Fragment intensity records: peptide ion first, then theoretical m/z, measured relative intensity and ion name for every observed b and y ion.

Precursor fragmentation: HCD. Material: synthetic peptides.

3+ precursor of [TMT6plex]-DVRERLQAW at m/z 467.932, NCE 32
- Mz 205.097 | int 8 | ann y1
- Mz 276.134 | int 3 | ann y2
- Mz 300.687 | int 1 | ann b3 2+
- Mz 345.197 | int 63 | ann b1
- Mz 499.801 | int 5 | ann b6 2+
- Mz 529.299 | int 100 | ann y8 2+
- Mz 563.830 | int 2 | ann b7 2+
- Mz 599.349 | int 1 | ann b8 2+
- Mz 673.378 | int 1 | ann y5
- Mz 802.421 | int 2 | ann y6

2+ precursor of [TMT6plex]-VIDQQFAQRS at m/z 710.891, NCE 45
- Mz 106.050 | int 2 | ann y1
- Mz 262.151 | int 13 | ann y2
- Mz 329.239 | int 100 | ann b1
- Mz 390.210 | int 9 | ann y3
- Mz 442.323 | int 40 | ann b2
- Mz 461.247 | int 10 | ann y4
- Mz 557.350 | int 89 | ann b3
- Mz 608.315 | int 7 | ann y5
- Mz 685.408 | int 31 | ann b4
- Mz 736.374 | int 4 | ann y6
- Mz 813.467 | int 24 | ann b5
- Mz 864.432 | int 30 | ann y7
- Mz 960.535 | int 5 | ann b6
- Mz 979.459 | int 4 | ann y8
- Mz 1031.572 | int 1 | ann b7
- Mz 1092.543 | int 5 | ann y9

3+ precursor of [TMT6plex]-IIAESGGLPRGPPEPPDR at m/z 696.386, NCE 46
- Mz 175.119 | int 100 | ann y1
- Mz 242.629 | int 1 | ann y4 2+
- Mz 290.146 | int 7 | ann y2
- Mz 343.254 | int 54 | ann b1
- Mz 387.199 | int 9 | ann y3
- Mz 404.203 | int 2 | ann y7 2+
- Mz 456.338 | int 35 | ann b2
- Mz 484.251 | int 86 | ann y4
- Mz 527.375 | int 29 | ann b3
- Mz 559.291 | int 2 | ann y10 2+
- Mz 612.369 | int 4 | ann b10 2+
- Mz 640.880 | int 13 | ann b11 2+
- Mz 656.418 | int 18 | ann b4
- Mz 710.347 | int 8 | ann y6
- Mz 716.371 | int 2 | ann y14 2+
- Mz 743.450 | int 6 | ann b5
- Mz 800.472 | int 9 | ann b6
- Mz 802.454 | int 5 | ann b14 2+
- Mz 807.400 | int 6 | ann y7
- Mz 816.410 | int 1 | ann y16 2+
- Mz 857.493 | int 25 | ann b7
- Mz 864.421 | int 12 | ann y8
- Mz 872.952 | int 2 | ann y17 2+
- Mz 970.577 | int 6 | ann b8

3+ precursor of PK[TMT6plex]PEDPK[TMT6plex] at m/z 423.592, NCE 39
- Mz 237.168 | int 9 | ann y2 2+
- Mz 376.276 | int 21 | ann y1
- Mz 398.724 | int 1 | ann b5 2+
- Mz 407.729 | int 5 | ann y5 2+
- Mz 455.318 | int 19 | ann b2
- Mz 473.328 | int 100 | ann y2
- Mz 586.358 | int 3 | ann y6 2+
- Mz 588.355 | int 10 | ann y3
- Mz 717.398 | int 5 | ann y4
- Mz 814.451 | int 2 | ann y5

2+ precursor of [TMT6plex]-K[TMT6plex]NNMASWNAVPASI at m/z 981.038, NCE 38
- Mz 132.102 | int 2 | ann y1
- Mz 219.134 | int 10 | ann y2
- Mz 290.171 | int 3 | ann y3
- Mz 387.224 | int 20 | ann y4
- Mz 486.292 | int 1 | ann y5
- Mz 587.428 | int 5 | ann b1
- Mz 645.855 | int 22 | ann b7 2+
- Mz 701.471 | int 2 | ann b2
- Mz 702.877 | int 100 | ann b8 2+
- Mz 738.395 | int 43 | ann b9 2+
- Mz 787.929 | int 4 | ann b10 2+
- Mz 815.514 | int 4 | ann b3
- Mz 946.554 | int 5 | ann b4
- Mz 1017.592 | int 6 | ann b5
- Mz 1104.624 | int 6 | ann b6
- Mz 1290.703 | int 2 | ann b7
- Mz 1404.746 | int 7 | ann b8
- Mz 1475.783 | int 6 | ann b9
- Mz 1574.851 | int 2 | ann b10

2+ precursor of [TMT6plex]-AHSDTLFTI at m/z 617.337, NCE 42
- Mz 132.102 | int 9 | ann y1
- Mz 233.150 | int 22 | ann y2
- Mz 301.207 | int 15 | ann b1
- Mz 320.666 | int 100 | ann b4 2+
- Mz 371.190 | int 66 | ann b5 2+
- Mz 427.732 | int 7 | ann b6 2+
- Mz 438.266 | int 30 | ann b2
- Mz 525.298 | int 8 | ann b3
- Mz 640.325 | int 50 | ann b4
- Mz 741.373 | int 36 | ann b5
- Mz 854.457 | int 12 | ann b6
- Mz 1001.525 | int 1 | ann b7

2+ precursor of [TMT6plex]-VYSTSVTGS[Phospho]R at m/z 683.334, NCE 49
- Mz 175.119 | int 39 | ann y1
- Mz 329.239 | int 100 | ann b1
- Mz 394.171 | int 1 | ann y7 2+
- Mz 492.302 | int 42 | ann b2
- Mz 579.334 | int 32 | ann b3
- Mz 680.382 | int 22 | ann b4
- Mz 767.414 | int 18 | ann b5
- Mz 866.482 | int 1 | ann b6

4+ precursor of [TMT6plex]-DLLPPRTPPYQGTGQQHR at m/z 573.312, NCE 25
- Mz 175.119 | int 13 | ann y1
- Mz 312.178 | int 7 | ann y2
- Mz 313.162 | int 9 | ann y5 2+
- Mz 345.197 | int 2 | ann b1
- Mz 363.686 | int 11 | ann y6 2+
- Mz 392.196 | int 13 | ann y7 2+
- Mz 440.236 | int 9 | ann y3
- Mz 456.226 | int 9 | ann y8 2+
- Mz 458.281 | int 13 | ann b2
- Mz 461.290 | int 4 | ann b6 2+
- Mz 511.813 | int 18 | ann b7 2+
- Mz 560.340 | int 11 | ann b8 2+
- Mz 568.295 | int 22 | ann y4
- Mz 571.365 | int 24 | ann b3
- Mz 625.316 | int 36 | ann y5
- Mz 634.810 | int 2 | ann y11 2+
- Mz 649.350 | int 2 | ann y17 3+
- Mz 690.398 | int 100 | ann b10 2+
- Mz 706.043 | int 7 | ann b17 3+
- Mz 726.364 | int 16 | ann y6
- Mz 754.427 | int 31 | ann b11 2+
- Mz 782.938 | int 22 | ann b12 2+
- Mz 783.386 | int 60 | ann y7
- Mz 811.911 | int 4 | ann y14 2+
- Mz 833.462 | int 9 | ann b13 2+
- Mz 860.437 | int 7 | ann y15 2+
- Mz 861.972 | int 4 | ann b14 2+
- Mz 911.444 | int 9 | ann y8
- Mz 926.002 | int 2 | ann b15 2+
- Mz 990.031 | int 4 | ann b16 2+

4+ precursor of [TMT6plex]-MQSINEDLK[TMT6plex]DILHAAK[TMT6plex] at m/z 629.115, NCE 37
- Mz 328.208 | int 47 | ann y4 2+
- Mz 361.211 | int 6 | ann b1
- Mz 376.276 | int 27 | ann y1
- Mz 384.750 | int 5 | ann y5 2+
- Mz 441.292 | int 5 | ann y6 2+
- Mz 447.313 | int 61 | ann y2
- Mz 489.269 | int 9 | ann b2
- Mz 489.653 | int 5 | ann y9 3+
- Mz 518.350 | int 87 | ann y3
- Mz 576.301 | int 23 | ann b3
- Mz 655.409 | int 37 | ann y4
- Mz 666.036 | int 8 | ann b13 3+
- Mz 677.435 | int 4 | ann y8 2+
- Mz 689.385 | int 17 | ann b4
- Mz 689.715 | int 4 | ann b14 3+
- Mz 713.394 | int 2 | ann b15 3+
- Mz 733.977 | int 3 | ann y9 2+
- Mz 759.424 | int 7 | ann b9 2+
- Mz 768.493 | int 8 | ann y5
- Mz 791.490 | int 4 | ann y10 2+
- Mz 803.428 | int 7 | ann b5
- Mz 816.937 | int 100 | ann b10 2+
- Mz 856.011 | int 3 | ann y11 2+
- Mz 873.479 | int 46 | ann b11 2+
- Mz 881.577 | int 1 | ann y6
- Mz 913.033 | int 5 | ann y12 2+
- Mz 930.021 | int 46 | ann b12 2+
- Mz 932.471 | int 3 | ann b6
- Mz 996.604 | int 1 | ann y7
- Mz 998.551 | int 1 | ann b13 2+
- Mz 1013.091 | int 1 | ann y14 2+
- Mz 1047.498 | int 12 | ann b7
- Mz 1160.582 | int 1 | ann b8

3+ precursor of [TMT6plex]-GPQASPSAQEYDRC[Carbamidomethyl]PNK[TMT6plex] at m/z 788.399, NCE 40
- Mz 287.192 | int 75 | ann b1
- Mz 294.189 | int 6 | ann y3 2+
- Mz 374.205 | int 3 | ann y4 2+
- Mz 376.276 | int 41 | ann y1
- Mz 384.244 | int 7 | ann b2
- Mz 452.255 | int 74 | ann y5 2+
- Mz 490.319 | int 19 | ann y2
- Mz 509.769 | int 4 | ann y6 2+
- Mz 512.303 | int 64 | ann b3
- Mz 583.340 | int 70 | ann b4
- Mz 587.371 | int 100 | ann y3
- Mz 591.300 | int 24 | ann y7 2+
- Mz 655.822 | int 5 | ann y8 2+
- Mz 670.372 | int 98 | ann b5
- Mz 719.851 | int 3 | ann y9 2+
- Mz 747.402 | int 50 | ann y4
- Mz 755.370 | int 6 | ann y10 2+
- Mz 767.425 | int 1 | ann b6
- Mz 798.885 | int 3 | ann y11 2+
- Mz 808.897 | int 13 | ann b13 2+
- Mz 847.412 | int 35 | ann y12 2+
- Mz 854.457 | int 20 | ann b7
- Mz 888.912 | int 4 | ann b14 2+
- Mz 890.928 | int 20 | ann y13 2+
- Mz 903.503 | int 31 | ann y5
- Mz 925.494 | int 21 | ann b8
- Mz 926.446 | int 20 | ann y14 2+
- Mz 937.439 | int 1 | ann b15 2+
- Mz 990.476 | int 4 | ann y15 2+
- Mz 994.460 | int 5 | ann b16 2+
- Mz 1018.530 | int 5 | ann y6
- Mz 1039.002 | int 20 | ann y16 2+
- Mz 1053.553 | int 15 | ann b9
- Mz 1181.594 | int 10 | ann y7
- Mz 1182.595 | int 19 | ann b10
- Mz 1310.636 | int 7 | ann y8
- Mz 1345.659 | int 3 | ann b11
- Mz 1438.695 | int 5 | ann y9
- Mz 1460.686 | int 15 | ann b12
- Mz 1509.732 | int 3 | ann y10
- Mz 1596.764 | int 4 | ann y11
- Mz 1693.817 | int 20 | ann y12
- Mz 1780.849 | int 7 | ann y13
- Mz 1851.886 | int 5 | ann y14
- Mz 1979.944 | int 2 | ann y15